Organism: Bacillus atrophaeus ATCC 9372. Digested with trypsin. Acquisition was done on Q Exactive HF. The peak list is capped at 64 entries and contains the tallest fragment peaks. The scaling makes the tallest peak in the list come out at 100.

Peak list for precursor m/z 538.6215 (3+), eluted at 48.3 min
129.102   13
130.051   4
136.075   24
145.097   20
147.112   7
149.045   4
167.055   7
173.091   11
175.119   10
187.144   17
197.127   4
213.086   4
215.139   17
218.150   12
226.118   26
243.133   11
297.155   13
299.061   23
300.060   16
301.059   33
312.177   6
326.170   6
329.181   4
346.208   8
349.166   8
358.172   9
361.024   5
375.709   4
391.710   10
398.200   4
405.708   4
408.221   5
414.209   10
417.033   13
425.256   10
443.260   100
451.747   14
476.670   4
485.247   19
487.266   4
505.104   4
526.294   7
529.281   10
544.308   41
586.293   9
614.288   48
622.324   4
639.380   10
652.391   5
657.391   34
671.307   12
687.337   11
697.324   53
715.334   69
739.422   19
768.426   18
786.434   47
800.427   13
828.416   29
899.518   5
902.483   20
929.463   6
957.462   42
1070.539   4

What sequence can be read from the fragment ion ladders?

Converting the precursor at m/z 538.6215 (3+) to neutral mass gives 1612.843 Da.

Here is the y series, read from the C-terminus and starting from water plus a proton (19.018):
y1 147.112: +128.094 = K
y2 218.150: +71.038 = A
y3 346.208: +128.058 = Q
y4 443.260: +97.052 = P
y5 544.308: +101.048 = T
y6 657.391: +113.083 = L/I
y7 786.434: +129.043 = E
y8 899.518: +113.084 = L/I
Gap between the last y ion and the whole peptide (MH+): 714.33 = a stretch of undetermined residues

b ladder from the N-terminus, baseline proton = 1.007:
b? 414.209: +413.202 = a stretch of undetermined residues
b? 485.247: +71.038 = A
b? 614.288: +129.041 = E
b? 715.334: +101.046 = T
b? 828.416: +113.082 = L/I
b? 957.462: +129.046 = E
b? 1070.539: +113.077 = L/I

Result: (413.202 Da)AETLELTPQAK, incomplete where a mass is shown. Leu and Ile weigh the same, so both are written L.

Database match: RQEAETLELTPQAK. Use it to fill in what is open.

The gap of 413.202 is RQE, calculated 413.202.
The whole peptide comes to 1612.842 Da, against 1612.843 measured.

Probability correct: 99%
Fragment annotation: y1-H2O 129.10, y1 147.11, int TL-CO 187.14, int TL-H2O 197.13, int TL 215.14, y2 218.15, int PQ 226.12, int LE 243.13, int PQA 297.16, y3-NH3 329.18, y3 346.21, b6-H2O++ 349.17, b6++ 358.17, int TPQA 398.20, b7-H2O++ 405.71, b3 414.21, y4 443.26, b4 485.25, y5-H2O 526.29, y5 544.31, a5 586.29, b5 614.29, y6-H2O 639.38, y6 657.39, a6 687.34, b6-H2O 697.32, b6 715.33, y7-H2O 768.43, y7 786.43, a7 800.43, b7 828.42, y8 899.52, a8 929.46, b8 957.46, b9 1070.54